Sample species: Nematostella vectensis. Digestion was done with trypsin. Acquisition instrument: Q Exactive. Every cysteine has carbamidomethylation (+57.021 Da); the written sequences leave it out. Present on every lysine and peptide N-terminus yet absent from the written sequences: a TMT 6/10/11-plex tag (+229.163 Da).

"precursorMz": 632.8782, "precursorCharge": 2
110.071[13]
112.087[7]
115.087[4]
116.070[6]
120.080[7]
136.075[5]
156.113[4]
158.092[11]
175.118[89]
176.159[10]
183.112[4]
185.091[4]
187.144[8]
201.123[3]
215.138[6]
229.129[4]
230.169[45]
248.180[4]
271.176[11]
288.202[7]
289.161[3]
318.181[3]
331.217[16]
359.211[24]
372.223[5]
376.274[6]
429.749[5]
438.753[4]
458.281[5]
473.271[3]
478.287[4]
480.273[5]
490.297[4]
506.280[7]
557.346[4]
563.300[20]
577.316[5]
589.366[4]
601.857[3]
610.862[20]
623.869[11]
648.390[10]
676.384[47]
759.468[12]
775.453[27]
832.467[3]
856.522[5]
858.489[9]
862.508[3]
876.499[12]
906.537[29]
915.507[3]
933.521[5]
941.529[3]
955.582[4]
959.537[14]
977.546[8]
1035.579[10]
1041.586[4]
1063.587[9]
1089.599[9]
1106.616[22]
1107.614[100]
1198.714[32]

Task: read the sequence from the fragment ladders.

The neutral mass of the precursor (m/z 632.8782, 2+) is 1263.742 Da.

y series, C-terminal end first, starting from the mass of water plus a proton (19.018):
y1 175.118: +156.100 = R
y2 288.202: +113.084 = L/I
y4 490.297: +202.095 = maybe A + M, or T + T; order not shown
y5 589.366: +99.069 = V
y7 759.468: +170.102 = maybe A + V, or G + L/I; order not shown
y8 906.537: +147.069 = F
Gap from the last y ion to MH+: 358.21 = E with the terminal +229.16

b-ion ladder, read starting at the N-terminus, from a single proton (1.007):
b1 359.211: +358.204 = E with the terminal +229.16
b2 506.280: +147.069 = F
b3 563.300: +57.020 = G
b4 676.384: +113.084 = L/I
b5 775.453: +99.069 = V
b6 876.499: +101.046 = T
b7 977.546: +101.047 = T
Last b -> MH+ - H2O (whole peptide): 269.19 = maybe L/I + R; order not shown

The spectrum is assigned to EFGIVTTIR, calculated mass 1263.739 Da. Note that the steps do not separate L from I.

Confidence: almost certain, 99%
What each peak is:
immonium R-NH3 112.087
immonium F 120.080
y1-NH3 158.092
y1 175.118
int VT-H2O 183.112
int TI-CO 187.144
int VT 201.123
int TI 215.138
cleaved tag 230.169
y2-NH3 271.176
y2 288.202
int FGI 318.181
a1 331.217
b1 359.211
y3-NH3 372.223
y4-NH3 473.271
a2 478.287
y4 490.297
b2 506.280
b3 563.300
y5 589.366
prec-H2O++ 623.869
a4 648.390
b4 676.384
y7 759.468
b5 775.453
b6-H2O 858.489
b6 876.499
y8 906.537
b7-H2O 959.537
b7 977.546